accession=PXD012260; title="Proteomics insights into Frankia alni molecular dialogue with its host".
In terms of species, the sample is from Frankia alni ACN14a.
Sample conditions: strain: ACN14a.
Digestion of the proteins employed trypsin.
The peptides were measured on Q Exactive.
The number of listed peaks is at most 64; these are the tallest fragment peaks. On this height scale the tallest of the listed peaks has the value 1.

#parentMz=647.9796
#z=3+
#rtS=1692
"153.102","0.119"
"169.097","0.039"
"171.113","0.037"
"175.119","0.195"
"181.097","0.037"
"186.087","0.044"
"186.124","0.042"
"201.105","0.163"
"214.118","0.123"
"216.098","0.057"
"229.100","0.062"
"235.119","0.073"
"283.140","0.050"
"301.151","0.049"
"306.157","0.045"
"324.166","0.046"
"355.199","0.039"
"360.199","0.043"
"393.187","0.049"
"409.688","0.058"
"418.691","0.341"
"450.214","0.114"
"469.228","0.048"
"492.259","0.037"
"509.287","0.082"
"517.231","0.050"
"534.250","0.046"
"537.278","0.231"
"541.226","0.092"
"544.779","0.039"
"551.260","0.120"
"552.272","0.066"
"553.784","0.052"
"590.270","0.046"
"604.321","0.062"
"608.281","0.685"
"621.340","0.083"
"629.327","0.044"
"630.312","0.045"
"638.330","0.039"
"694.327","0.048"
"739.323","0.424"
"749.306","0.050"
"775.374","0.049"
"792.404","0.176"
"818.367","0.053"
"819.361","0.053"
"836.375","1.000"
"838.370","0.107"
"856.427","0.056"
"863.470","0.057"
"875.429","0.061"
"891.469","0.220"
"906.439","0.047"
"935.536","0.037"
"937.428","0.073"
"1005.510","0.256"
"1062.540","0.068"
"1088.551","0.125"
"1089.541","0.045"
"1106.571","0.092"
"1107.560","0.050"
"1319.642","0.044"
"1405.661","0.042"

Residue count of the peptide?
19 residues.

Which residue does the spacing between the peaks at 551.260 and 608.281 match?
The gap amounts to 57.021; the matching residue is glycine (G) at residue mass 57.021.

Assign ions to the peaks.
y1 175.119, a2 186.124, int PM-CO 201.105, b2 214.118, int NT 216.098, int PM 229.100, int HP 235.119, b3-H2O 283.140, b3 301.151, y2 306.157, int SVH 324.166, int PTGV 355.199, y3 393.187, y8-H2O^2+ 409.688, y8^2+ 418.691, y4 450.214, y10-H2O^2+ 517.231, b5 537.278, b11-H2O^2+ 544.779, y5 551.260, b11^2+ 553.784, y6-H2O 590.270, y6 608.281, y14-H2O^2+ 694.327, y7 739.323, b16^2+ 775.374, b8 792.404, y8-H2O 818.367, y8 836.375, a9 863.470, b9 891.469, y9 937.428, b10 1005.510, b11-H2O 1088.551, b11-NH3 1089.541, y14 1405.661

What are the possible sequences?
VNSVHPTGVNTPMGTGSMR (almost certain)

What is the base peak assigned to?
You are looking at y8 at m/z 836.375, which corresponds to the last 8 residues (PMGTGSMR), charge 1+.